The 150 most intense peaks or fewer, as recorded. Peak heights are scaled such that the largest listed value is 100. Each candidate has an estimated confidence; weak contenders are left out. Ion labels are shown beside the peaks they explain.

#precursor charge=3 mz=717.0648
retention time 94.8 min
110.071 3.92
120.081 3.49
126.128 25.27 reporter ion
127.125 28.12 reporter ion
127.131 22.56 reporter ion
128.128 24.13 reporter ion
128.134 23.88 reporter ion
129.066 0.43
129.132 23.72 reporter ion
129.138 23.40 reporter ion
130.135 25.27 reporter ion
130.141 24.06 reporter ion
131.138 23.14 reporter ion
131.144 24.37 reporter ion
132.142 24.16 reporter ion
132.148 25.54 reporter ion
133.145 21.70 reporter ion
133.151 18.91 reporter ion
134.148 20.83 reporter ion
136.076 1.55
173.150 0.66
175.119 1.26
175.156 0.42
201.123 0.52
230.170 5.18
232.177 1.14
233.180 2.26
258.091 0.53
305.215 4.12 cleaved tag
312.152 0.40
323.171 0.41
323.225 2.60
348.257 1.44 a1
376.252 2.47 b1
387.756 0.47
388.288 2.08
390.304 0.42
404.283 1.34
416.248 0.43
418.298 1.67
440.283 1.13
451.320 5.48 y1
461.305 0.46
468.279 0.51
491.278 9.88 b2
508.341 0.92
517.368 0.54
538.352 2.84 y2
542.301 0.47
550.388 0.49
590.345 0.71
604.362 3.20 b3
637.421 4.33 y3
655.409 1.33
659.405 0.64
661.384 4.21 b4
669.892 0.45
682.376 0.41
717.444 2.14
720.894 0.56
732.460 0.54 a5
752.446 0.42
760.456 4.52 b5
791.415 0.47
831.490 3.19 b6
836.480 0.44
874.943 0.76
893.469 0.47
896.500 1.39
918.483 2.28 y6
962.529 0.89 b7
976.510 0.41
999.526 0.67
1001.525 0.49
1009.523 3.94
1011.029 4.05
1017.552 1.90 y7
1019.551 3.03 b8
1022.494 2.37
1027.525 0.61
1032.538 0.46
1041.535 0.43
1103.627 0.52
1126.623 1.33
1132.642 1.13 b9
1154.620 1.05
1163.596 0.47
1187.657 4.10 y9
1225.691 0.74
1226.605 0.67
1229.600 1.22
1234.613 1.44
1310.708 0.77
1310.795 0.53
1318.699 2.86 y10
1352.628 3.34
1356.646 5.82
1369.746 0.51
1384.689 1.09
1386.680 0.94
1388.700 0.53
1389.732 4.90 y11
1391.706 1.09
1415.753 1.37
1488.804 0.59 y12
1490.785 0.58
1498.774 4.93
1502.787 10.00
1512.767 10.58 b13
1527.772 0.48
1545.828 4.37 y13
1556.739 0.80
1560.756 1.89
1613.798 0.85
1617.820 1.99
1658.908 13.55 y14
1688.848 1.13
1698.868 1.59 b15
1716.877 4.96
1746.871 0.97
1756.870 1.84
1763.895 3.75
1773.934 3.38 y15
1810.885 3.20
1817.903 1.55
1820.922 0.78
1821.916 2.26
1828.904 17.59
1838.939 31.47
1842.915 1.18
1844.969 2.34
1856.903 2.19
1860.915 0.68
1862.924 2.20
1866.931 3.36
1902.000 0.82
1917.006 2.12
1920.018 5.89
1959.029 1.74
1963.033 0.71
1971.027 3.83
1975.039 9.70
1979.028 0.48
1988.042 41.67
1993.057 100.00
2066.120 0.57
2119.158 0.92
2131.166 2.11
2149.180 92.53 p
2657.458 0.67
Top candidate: [TMTpro]-ADIGVAMGIVGSDVSK[TMTpro], carrying a sodium ion in place of a proton (+21.982 Da) at an undetermined site, 0.90
Organism: Rattus norvegicus; Observed mass: 2148.173 Da

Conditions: This one is from Rattus norvegicus. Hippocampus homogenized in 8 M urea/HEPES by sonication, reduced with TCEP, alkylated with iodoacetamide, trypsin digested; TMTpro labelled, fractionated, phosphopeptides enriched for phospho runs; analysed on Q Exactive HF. Sample conditions: material: hippocampus; time: young adult (8 weeks old at start); tmt mix: ethanol gavage and water gavage rats; fraction: 7. Protein digestion was performed with trypsin. Run on Q Exactive HF.